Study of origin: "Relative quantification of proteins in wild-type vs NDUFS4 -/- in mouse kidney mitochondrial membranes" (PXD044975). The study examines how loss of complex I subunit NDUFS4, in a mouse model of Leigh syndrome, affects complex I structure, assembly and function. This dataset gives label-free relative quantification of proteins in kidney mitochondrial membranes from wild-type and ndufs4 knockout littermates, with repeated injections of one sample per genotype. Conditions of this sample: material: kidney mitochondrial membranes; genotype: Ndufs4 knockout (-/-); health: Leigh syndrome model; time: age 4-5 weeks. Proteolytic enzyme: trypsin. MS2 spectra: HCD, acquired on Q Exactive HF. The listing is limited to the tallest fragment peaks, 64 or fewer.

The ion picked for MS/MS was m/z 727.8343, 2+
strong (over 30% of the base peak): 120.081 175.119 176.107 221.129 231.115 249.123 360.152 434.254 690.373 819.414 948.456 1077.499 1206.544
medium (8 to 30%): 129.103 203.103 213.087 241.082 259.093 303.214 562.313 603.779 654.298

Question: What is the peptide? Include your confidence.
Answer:
* FTEEEEQQMKR: high, 99%

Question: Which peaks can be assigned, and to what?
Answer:
mz,ion
120.081,imm F
175.119,y1
221.129,a2
231.115,b2-H2O
241.082,int(EE-H2O)
249.123,b2
259.093,int(EE)
303.214,y2
360.152,b3-H2O
434.254,y3
562.313,y4
603.779,y9++
654.298,y10++
690.373,y5
819.414,y6
948.456,y7
1077.499,y8
1206.544,y9

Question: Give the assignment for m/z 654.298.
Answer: That peak, m/z 654.298, is y10++: the last 10 residues (TEEEEQQMKR), charge 2+.

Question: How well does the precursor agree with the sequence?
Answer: Theoretical m/z = 727.8326, thus error = +2.3 ppm.

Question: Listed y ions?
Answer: y1, y2, y3, y4, y5, y6, y7, y8, y9 and y10.

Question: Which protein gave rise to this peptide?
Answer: Proline dehydrogenase 1, mitochondrial (Prodh, Q9WU79), residues 347 to 357.